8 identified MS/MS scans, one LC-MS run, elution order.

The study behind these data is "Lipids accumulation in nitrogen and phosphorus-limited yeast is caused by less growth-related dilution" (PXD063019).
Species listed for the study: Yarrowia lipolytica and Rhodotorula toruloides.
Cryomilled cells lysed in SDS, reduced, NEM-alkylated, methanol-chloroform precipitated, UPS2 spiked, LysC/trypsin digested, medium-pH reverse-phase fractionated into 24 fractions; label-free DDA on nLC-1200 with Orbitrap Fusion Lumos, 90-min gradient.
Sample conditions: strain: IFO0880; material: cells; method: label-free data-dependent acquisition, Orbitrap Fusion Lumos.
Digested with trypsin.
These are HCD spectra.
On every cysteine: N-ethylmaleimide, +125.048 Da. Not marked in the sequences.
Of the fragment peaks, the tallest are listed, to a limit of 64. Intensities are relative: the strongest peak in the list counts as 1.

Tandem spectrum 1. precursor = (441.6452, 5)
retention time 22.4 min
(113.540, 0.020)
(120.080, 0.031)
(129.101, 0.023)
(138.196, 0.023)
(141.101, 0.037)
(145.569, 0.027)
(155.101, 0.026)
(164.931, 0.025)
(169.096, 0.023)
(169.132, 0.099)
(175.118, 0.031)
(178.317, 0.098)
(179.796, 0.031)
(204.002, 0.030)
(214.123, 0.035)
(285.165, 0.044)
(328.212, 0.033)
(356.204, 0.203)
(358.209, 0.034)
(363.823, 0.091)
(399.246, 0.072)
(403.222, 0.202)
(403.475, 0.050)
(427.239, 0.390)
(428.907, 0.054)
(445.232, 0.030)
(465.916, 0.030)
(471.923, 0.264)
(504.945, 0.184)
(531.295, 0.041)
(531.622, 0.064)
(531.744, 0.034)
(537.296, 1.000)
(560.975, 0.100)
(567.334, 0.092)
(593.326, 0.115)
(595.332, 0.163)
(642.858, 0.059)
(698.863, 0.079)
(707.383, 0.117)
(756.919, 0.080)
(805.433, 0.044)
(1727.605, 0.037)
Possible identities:
  RQAAPAPVETSARPSSARPVR (90%)
Source protein: Tr-type G domain-containing protein (AAT19DRAFT_13326, A0A2T0AE85)
Location: 222-242
Taxon: Rhodotorula toruloides
Precursor neutral mass: 2203.190 Da
Assigned peaks: 141.101: int AP-CO; 169.096: int AP; 175.118: y1; 214.123: b4^2; 285.165: b2; 328.212: a3; 356.204: b3; 399.246: a4; 427.239: b4; 428.907: y12^3; 471.923: y13^3; 504.945: y14^3; 537.296: y15^3; 560.975: y16^3; 567.334: a6; 593.326: y17^3; 595.332: b6; 642.858: y12^2; 698.863: y13-NH3^2; 707.383: y13^2; 756.919: y14^2; 805.433: y15^2

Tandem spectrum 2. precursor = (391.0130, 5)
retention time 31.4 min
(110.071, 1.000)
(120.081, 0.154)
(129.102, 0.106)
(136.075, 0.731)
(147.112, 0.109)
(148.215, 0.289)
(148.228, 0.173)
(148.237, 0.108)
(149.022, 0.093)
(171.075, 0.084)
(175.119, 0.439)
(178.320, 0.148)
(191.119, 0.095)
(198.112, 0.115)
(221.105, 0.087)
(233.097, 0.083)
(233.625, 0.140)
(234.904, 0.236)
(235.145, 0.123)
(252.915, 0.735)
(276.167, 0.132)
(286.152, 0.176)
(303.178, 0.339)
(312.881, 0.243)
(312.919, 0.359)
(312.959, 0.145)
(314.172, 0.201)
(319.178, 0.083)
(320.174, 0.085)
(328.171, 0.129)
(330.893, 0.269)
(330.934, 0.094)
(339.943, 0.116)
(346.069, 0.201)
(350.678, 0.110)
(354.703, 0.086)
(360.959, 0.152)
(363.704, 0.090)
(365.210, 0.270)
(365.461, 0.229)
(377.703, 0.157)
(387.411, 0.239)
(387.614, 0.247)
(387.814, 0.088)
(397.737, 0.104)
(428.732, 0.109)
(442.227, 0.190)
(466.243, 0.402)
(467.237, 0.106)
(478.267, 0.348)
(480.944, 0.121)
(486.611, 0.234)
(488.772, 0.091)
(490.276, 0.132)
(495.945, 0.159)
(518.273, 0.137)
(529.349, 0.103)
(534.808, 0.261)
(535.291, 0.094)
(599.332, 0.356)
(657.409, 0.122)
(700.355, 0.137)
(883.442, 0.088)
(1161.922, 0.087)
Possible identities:
  HTRPYVEIVRPHYQR (99%)
Precursor neutral mass: 1950.029 Da
Assigned peaks: 110.071: immonium H; 136.075: immonium Y; 175.119: y1; 198.112: b3^2; 221.105: b2-H2O; 233.625: y3^2; 286.152: y6^3; 303.178: y2; 319.178: y7^3; 328.171: b5^2; 350.678: y5^2; 377.703: b6^2; 387.411: precursor-H2O^5; 387.614: precursor-NH3^5; 387.814: precursor-NH3^5 M+1; 428.732: y6^2; 442.227: b7^2; 466.243: y3; 478.267: y7^2; 495.945: b12^3; 518.273: int TRPY; 534.808: y8^2; 599.332: y9^2; 700.355: y5; 883.442: b7

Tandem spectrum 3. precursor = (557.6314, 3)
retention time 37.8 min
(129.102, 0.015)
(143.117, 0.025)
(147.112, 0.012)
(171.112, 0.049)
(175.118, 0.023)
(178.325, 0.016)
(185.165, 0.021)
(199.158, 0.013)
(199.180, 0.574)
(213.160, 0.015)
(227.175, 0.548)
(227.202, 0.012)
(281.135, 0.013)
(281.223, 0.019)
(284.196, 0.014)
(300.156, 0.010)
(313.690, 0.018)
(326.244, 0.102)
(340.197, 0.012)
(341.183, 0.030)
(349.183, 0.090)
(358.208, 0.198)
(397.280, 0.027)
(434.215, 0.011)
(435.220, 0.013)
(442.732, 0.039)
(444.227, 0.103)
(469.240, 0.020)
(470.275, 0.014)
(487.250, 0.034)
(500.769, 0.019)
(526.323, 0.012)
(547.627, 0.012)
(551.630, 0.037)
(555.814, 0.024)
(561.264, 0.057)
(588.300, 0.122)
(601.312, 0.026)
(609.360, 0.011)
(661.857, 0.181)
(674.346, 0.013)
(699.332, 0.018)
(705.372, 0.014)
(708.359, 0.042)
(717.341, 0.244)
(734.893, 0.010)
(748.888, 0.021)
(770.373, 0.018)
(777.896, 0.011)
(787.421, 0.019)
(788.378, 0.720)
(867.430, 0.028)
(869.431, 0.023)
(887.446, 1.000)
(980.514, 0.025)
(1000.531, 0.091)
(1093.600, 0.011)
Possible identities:
  VRVDREEILPDSSR (90%)
Precursor neutral mass: 1669.872 Da
Assigned peaks: 175.118: y1; 281.135: y5^2; 313.690: b5^2; 349.183: y3; 434.215: b7-NH3^2; 442.732: b7^2; 470.275: b4; 551.630: precursor-H2O^3; 555.814: b9^2; 561.264: y5; 601.312: y10^2; 661.857: b11^2; 674.346: y6; 705.372: b12^2; 708.359: y12^2; 748.888: b13^2; 777.896: y13-NH3^2; 867.430: b7-NH3; 980.514: b8-NH3; 1093.600: b9-NH3
Further peaks fit a co-eluting peptide: LLVAETEPNK [z=2] - 147.112: y1; 227.175: b2; 326.244: b3; 358.208: y3; 397.280: b4; 487.250: y4; 526.323: b5; 588.300: y5; 717.341: y6; 788.378: y7; 887.446: y8; 1000.531: y9

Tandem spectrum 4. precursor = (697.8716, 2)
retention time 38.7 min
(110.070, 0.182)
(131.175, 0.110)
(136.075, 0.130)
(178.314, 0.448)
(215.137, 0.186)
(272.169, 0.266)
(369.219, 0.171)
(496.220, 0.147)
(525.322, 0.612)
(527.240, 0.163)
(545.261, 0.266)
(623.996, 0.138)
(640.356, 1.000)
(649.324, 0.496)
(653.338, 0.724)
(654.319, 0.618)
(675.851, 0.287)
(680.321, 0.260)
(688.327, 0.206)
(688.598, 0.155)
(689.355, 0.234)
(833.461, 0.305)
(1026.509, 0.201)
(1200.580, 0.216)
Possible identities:
  DSQLTPLDRPPR (90%)
Precursor neutral mass: 1393.729 Da
Assigned peaks: 215.137: int LT; 272.169: y2; 369.219: y3; 525.322: y4; 527.240: b5-H2O; 545.261: b5; 640.356: y5; 689.355: precursor-NH3^2; 833.461: y7-NH3; 1026.509: b9

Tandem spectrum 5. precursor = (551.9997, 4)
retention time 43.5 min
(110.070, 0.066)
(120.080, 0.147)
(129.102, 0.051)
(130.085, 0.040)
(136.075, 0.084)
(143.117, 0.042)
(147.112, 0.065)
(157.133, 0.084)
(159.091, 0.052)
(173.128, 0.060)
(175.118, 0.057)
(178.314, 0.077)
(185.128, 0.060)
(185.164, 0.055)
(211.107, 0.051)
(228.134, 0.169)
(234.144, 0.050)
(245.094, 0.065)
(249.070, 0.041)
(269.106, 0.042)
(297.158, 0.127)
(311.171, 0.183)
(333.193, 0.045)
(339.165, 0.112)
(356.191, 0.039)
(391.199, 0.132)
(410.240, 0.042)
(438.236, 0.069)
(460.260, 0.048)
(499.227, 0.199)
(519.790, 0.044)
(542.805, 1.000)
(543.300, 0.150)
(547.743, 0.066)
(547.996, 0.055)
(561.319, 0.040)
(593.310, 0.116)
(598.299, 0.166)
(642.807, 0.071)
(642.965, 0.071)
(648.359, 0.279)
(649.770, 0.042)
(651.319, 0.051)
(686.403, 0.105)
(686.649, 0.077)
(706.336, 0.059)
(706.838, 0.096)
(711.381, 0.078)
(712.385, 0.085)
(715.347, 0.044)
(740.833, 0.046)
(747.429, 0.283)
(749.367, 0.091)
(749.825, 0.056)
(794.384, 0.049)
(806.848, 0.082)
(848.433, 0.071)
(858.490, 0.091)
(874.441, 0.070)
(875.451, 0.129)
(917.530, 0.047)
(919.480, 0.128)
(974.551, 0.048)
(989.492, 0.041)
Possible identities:
  FMHEGSSQQEHLSNPYWK (99%)
Precursor neutral mass: 2203.970 Da
Assigned peaks: 110.070: immonium H; 120.080: immonium F; 129.102: y1-H2O; 130.085: y1-NH3; 136.075: immonium Y; 147.112: y1; 159.091: immonium W; 297.158: y4^2; 333.193: y2; 547.743: precursor-NH3^4; 547.996: precursor-NH3^4 M+1; 593.310: y4; 642.807: y10-NH3^2; 642.965: y16^3; 649.770: b11^2; 651.319: y10^2; 686.649: y17^3; 706.336: y11-H2O^2; 706.838: y11-NH3^2; 715.347: y11^2; 749.825: b13^2; 794.384: y6; 806.848: b14^2

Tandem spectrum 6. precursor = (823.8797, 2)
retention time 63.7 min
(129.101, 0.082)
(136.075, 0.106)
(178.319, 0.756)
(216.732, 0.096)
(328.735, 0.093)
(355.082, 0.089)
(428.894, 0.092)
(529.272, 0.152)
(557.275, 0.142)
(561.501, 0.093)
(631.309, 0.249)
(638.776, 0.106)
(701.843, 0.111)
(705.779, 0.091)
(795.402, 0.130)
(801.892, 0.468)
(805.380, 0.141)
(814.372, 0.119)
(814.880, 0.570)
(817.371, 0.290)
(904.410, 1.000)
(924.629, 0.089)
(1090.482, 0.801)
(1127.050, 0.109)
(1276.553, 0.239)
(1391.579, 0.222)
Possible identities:
  GVVDWWSGEGGGSPTR (90%)
Precursor neutral mass: 1645.745 Da
Assigned peaks: 129.101: a2; 529.272: a5; 557.275: b5; 631.309: y7; 638.776: y12^2; 814.880: precursor-H2O^2; 817.371: y9; 904.410: y10; 1090.482: y11; 1276.553: y12; 1391.579: y13

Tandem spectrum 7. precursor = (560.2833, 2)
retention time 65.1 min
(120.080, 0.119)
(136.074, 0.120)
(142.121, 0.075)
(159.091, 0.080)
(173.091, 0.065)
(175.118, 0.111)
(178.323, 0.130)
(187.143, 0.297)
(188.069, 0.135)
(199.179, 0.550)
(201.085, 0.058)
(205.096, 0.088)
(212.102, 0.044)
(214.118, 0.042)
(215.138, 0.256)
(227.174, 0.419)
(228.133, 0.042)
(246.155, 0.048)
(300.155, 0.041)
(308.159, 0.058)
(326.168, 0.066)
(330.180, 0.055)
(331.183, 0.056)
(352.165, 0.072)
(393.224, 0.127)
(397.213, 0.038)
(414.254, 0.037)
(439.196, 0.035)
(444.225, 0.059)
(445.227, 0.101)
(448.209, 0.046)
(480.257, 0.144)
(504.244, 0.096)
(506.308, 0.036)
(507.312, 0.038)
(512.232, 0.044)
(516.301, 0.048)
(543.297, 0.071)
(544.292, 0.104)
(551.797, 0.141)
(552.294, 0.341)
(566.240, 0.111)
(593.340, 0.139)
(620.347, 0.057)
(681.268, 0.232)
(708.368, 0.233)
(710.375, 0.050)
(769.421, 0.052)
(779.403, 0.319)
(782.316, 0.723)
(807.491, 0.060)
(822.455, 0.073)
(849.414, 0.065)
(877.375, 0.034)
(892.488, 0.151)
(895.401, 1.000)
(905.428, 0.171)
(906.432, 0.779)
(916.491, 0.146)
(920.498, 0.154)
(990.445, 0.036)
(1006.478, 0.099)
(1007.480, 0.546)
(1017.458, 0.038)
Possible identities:
  ITGCNLFAR (90%)
Precursor neutral mass: 1118.552 Da
Assigned peaks: 120.080: immonium F; 175.118: y1; 187.143: a2; 215.138: b2; 246.155: y2; 393.224: y3; 506.308: y4; 620.347: y5; 905.428: y7; 1006.478: y8

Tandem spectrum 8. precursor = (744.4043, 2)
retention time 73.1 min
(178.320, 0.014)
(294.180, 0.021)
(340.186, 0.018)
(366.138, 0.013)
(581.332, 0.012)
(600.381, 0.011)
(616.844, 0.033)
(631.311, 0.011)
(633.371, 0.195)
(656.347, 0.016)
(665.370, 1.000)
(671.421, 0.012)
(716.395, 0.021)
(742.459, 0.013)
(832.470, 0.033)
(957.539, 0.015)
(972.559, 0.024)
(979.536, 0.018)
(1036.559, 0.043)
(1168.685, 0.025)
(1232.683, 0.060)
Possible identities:
  SAPPVGFGGGILLM(ox)R (90%)
Precursor neutral mass: 1486.794 Da
Assigned peaks: 294.180: int PPV; 616.844: y12^2; 633.371: y13-CH4SO^2; 665.370: y13^2; 832.470: y8; 972.559: y10-CH4SO; 979.536: y9; 1036.559: y10; 1168.685: y12-CH4SO; 1232.683: y12